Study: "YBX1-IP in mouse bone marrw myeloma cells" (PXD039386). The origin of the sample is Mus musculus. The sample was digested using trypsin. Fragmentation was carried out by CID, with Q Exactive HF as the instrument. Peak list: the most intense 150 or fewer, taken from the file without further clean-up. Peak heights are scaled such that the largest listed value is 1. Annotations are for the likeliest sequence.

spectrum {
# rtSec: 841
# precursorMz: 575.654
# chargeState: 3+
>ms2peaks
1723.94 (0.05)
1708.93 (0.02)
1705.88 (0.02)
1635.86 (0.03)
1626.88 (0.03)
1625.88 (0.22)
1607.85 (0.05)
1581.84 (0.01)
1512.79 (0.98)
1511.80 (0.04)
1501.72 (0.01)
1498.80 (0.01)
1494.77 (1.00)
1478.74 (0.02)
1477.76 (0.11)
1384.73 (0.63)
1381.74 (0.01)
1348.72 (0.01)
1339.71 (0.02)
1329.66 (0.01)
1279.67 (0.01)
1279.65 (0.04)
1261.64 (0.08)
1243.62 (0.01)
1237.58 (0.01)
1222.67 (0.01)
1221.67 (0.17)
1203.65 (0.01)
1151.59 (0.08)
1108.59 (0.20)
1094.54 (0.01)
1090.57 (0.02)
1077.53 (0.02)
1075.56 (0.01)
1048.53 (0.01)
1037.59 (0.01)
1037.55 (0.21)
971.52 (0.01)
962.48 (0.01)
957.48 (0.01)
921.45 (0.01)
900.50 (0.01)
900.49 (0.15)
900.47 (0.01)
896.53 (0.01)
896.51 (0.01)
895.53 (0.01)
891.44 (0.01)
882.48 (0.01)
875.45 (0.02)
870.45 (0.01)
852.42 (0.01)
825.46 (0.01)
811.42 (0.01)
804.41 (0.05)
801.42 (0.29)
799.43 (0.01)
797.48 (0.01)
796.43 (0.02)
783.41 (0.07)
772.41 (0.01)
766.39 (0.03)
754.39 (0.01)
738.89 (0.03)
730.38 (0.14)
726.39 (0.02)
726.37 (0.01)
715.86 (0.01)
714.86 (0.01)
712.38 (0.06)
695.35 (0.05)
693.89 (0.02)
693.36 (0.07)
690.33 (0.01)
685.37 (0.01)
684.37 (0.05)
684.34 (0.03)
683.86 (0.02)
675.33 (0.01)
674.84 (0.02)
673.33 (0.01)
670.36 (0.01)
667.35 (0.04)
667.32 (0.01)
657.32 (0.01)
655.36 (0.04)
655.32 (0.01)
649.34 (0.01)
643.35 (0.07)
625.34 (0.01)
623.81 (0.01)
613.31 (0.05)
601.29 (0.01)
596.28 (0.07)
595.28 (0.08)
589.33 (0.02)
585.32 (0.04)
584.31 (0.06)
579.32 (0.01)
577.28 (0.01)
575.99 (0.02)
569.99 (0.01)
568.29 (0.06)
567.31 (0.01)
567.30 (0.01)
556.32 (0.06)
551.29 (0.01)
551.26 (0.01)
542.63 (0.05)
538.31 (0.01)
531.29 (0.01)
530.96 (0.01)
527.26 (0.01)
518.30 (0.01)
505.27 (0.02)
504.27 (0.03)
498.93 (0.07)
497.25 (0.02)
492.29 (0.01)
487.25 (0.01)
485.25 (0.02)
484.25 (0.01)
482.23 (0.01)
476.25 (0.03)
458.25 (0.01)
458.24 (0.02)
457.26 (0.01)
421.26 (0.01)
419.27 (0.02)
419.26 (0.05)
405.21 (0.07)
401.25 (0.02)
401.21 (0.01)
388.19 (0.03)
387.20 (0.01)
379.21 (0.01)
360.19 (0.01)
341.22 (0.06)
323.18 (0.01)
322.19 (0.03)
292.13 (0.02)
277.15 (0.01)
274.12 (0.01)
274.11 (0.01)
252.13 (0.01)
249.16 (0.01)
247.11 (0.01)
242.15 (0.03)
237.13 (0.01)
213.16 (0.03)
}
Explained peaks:
* 419.26 = y3 +K[Carbamidomethyl]SK
* 556.32 = y4 +H
* 643.35 = y5 +S
* 730.38 = y6 +S
* 801.42 = y7 +A
* 401.21 = y7++
* 900.49 = y8 +V
* 1037.55 = y9 +H
* 1108.59 = y10 +A
* 1221.67 = y11 +L
* 1384.73 = y12 +Y
* 1512.79 = y13 +Q
* 1625.88 = y14 +I
* 542.63 = y14+++
* 213.16 = b2 +VI
* 341.22 = b3 +Q
* 825.46 = b7
* 401.25 = y3-H2O
* 538.31 = y4-H2O
* 625.34 = y5-H2O
* 712.38 = y6-H2O
* 783.41 = y7-H2O
* 882.48 = y8-H2O
* 1090.57 = y10-H2O
* 683.86 = y12-H2O++
* 684.37 = y12-NH3++
* 1494.77 = y13-H2O
* 487.25 = b4-NH3
* 237.13 = internal HV
* 242.15 = internal IQ
* 249.16 = internal YL-CO
* 277.15 = internal YL
* 292.13 = internal QY
* 322.19 = internal LAH
* 323.18 = internal HK[Carbamidomethyl]
* 379.21 = internal AHVA
* 405.21 = internal IQY
* 421.26 = internal LAHV
* 476.25 = internal QYLA
* 485.25 = internal YLAH
* 497.25 = internal SSHK[Carbamidomethyl]
* 518.30 = internal IQYL
* 1222.67 = y11 13C
* 1626.88 = y14 13C
Proposed sequence: VIQYLAHVASSHK[Carbamidomethyl]SK
Estimated confidence: fair, 65%
Next best: VIQYLAHVASSHKSK[Carbamidomethyl] (speculative, 5%); anything else (speculative, 30%)
Neutral mass: 1723.940 Da